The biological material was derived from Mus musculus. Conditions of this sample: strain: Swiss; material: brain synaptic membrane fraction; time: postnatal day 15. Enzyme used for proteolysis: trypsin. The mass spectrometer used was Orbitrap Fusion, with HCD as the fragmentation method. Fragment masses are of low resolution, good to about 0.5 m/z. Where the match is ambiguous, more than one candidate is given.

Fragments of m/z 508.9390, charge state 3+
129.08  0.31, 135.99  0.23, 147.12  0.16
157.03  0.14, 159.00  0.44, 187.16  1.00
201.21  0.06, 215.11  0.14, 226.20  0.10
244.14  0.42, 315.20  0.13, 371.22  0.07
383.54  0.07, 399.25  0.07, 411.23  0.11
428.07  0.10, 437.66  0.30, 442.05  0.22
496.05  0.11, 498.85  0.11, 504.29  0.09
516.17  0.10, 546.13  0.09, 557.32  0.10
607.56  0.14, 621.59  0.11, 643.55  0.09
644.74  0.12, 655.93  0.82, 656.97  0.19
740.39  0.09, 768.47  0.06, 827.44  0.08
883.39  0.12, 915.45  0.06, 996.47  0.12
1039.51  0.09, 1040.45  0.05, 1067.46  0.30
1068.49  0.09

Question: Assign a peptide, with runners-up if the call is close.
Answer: {"TLPQRENEEIAPK": "very high"}

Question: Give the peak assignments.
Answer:
147.12: y1
244.14: y2
315.20: y3
557.32: y5
607.56: y10 2+
655.93: y11 2+
437.66: y11 3+
215.11: b2
129.08: y1-H2O
226.20: y2-H2O
187.16: a2
411.23: y4-NH3 or b7-H2O 2+

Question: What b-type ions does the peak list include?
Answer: b2.

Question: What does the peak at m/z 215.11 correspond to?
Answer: That peak, m/z 215.11, is b2: the first 2 residues (TL), charge 1+.

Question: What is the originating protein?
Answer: Protein 4.1 (Epb41, Q3UH12), residues 417 to 429.

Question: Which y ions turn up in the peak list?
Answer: y1, y2, y3, y5, y10 and y11.